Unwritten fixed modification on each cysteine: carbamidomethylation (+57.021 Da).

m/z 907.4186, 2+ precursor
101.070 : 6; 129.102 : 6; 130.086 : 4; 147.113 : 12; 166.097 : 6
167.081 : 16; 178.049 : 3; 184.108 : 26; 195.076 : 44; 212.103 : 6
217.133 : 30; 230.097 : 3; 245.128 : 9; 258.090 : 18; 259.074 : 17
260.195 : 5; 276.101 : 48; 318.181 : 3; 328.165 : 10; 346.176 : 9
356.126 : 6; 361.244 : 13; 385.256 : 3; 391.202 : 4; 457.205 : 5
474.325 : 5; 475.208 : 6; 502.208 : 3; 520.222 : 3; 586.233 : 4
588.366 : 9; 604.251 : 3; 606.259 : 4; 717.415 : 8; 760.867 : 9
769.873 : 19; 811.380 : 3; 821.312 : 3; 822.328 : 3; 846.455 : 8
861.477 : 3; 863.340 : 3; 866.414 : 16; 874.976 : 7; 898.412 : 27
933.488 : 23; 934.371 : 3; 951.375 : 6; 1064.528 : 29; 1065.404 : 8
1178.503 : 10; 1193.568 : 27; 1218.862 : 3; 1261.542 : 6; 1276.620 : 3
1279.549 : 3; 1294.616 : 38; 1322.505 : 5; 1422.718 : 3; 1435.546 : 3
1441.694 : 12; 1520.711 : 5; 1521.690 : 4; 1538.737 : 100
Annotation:
* 147.113 = y1
* 260.195 = y2
* 361.244 = y3
* 474.325 = y4
* 588.366 = y5
* 717.415 = y6
* 846.455 = y7
* 933.488 = y8
* 1064.528 = y9
* 1193.568 = y10
* 1294.616 = y11
* 1441.694 = y12
* 1538.737 = y13
* 769.873 = y13^2
* 276.101 = b2
* 520.222 = b4
* 129.102 = y1-H2O
* 130.086 = y1-NH3
* 760.867 = y13-H2O^2
* 212.103 = b2-CH4SO
* 258.090 = b2-H2O
* 259.074 = b2-NH3
* 356.126 = b3-NH3
* 502.208 = b4-H2O
* 863.340 = b7-H2O
* 1322.505 = b11-H2O
* 101.070 = a1
* 898.412 = precursor-H2O^2
* 217.133 = internal PF-CO
* 245.128 = internal PF
* 328.165 = internal PFT-H2O
* 346.176 = internal PFT
* 606.259 = internal PFTEM
Peptide: QM[Oxidation]PFTEMSEENITIK
Confidence: 0.99
Modified residues: oxidation on M2
Calculated monoisotopic mass: 1812.8274 Da
Mass error: -2.6 ppm
Matched intensity: 71%
Bonds covered: 13 of 14

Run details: The sample was sourced from Homo sapiens. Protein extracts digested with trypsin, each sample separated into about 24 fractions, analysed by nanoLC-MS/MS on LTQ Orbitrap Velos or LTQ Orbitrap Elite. Proteolysis: trypsin. Fragmentation: HCD.